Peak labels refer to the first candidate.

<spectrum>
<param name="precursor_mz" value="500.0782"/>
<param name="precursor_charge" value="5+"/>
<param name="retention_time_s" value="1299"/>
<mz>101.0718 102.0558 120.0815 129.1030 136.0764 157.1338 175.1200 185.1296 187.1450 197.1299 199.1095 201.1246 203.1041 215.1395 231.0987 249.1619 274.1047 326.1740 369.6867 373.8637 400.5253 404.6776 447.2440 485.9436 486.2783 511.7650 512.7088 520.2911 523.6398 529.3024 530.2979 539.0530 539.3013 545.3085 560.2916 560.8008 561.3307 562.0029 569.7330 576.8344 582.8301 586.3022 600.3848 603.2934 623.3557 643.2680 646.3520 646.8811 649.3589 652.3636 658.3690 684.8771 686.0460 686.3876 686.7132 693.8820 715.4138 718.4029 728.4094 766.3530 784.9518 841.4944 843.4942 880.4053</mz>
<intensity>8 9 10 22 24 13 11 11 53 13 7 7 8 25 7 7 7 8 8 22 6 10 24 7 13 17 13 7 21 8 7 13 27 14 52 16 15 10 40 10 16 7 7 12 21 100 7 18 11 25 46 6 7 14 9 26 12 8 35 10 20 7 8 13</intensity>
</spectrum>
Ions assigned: {"175.1200": "y1 +R", "600.3848": "y5", "582.8301": "y10(2+)", "646.8811": "y11(2+) +K", "728.4094": "y12(2+) +Y", "485.9436": "y12(3+)", "784.9518": "y13(2+) +I", "523.6398": "y13(3+)", "841.4944": "y14(2+) +I", "561.3307": "y14(3+)", "623.3557": "y16(3+) +GE", "652.3636": "y17(3+) +S", "686.0460": "y18(3+) +T", "718.4029": "y19(3+) +P", "215.1395": "b2 +LT", "545.3085": "y9-18(2+)", "197.1299": "b2-18", "326.1740": "b3-18", "187.1450": "a2", "274.1047": "int SGE", "101.0718": "Q immonium", "102.0558": "E immonium", "136.0764": "Y immonium"}
Interpretation: LTEPTSGEIIYKGQHLEKLSPR (confidence 99%)
Mods: none | Chemical formula: C111H182N30O35 | Theoretical neutral mass: 2495.3384 Da | Mass error: +6.5 ppm | Explained intensity: 36% | Protein's organism: Acididesulfobacillus acetoxydans

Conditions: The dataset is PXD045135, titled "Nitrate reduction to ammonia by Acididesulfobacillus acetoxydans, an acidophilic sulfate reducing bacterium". Biological source: Acididesulfobacillus acetoxydans. Conditions of this sample: strain: DSM 29876; material: cells; medium: anoxic basal medium with glycerol and yeast extract; time: mid-exponential phase; treatment: nitrate as electron acceptor (20 mM nitrate). Enzyme: trypsin. Recorded with HCD fragmentation (instrument: Orbitrap Exploris 480).